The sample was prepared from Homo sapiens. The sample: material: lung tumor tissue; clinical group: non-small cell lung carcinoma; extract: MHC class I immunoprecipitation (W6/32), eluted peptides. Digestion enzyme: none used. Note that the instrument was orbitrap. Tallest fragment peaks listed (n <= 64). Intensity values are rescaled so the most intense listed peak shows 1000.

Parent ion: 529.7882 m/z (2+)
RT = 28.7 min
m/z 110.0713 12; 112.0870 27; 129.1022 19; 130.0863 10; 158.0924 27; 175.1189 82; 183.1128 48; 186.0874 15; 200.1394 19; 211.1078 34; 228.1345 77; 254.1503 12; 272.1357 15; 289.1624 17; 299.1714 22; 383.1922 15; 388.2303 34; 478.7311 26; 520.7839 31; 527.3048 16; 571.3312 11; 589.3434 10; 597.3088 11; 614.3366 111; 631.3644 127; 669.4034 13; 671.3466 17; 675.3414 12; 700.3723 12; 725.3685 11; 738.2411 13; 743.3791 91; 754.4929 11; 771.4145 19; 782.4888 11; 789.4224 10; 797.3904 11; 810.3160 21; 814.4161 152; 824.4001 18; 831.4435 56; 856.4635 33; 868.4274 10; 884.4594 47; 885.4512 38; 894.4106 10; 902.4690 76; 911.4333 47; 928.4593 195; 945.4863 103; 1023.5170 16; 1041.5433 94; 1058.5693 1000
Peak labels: 175.1189: y1 +R; 289.1624: y2 +N; 388.2303: y3 +V; 631.3644: y5 +SR; 831.4435: y7 +AE; 945.4863: y8 +N; 228.1345: b2 +LN; 299.1714: b3 +A; 671.3466: b6 +ESR; 884.4594: b8 +VN; 158.0924: y1-NH3; 272.1357: y2-NH3; 527.3048: y4-NH3; 614.3366: y5-NH3; 743.3791: y6-NH3; 814.4161: y7-NH3; 928.4593: y8-NH3; 211.1078: b2-NH3; 200.1394: a2; 856.4635: a8; 520.7839: p-H2O++; 1058.5693: p; 186.0874: int NA; 112.0870: imm(R-NH3)
Best hit: LNAESRVNR
Conf.: 99%
Modifications: none; Elemental formula: C42H75N17O15; Monoisotopic mass: 1057.5629 Da; Error: -1.0 ppm; Intensity explained: 79%; Protein match: Septin-7 (SEPTIN7, Q16181); Observed mass: 1057.562 Da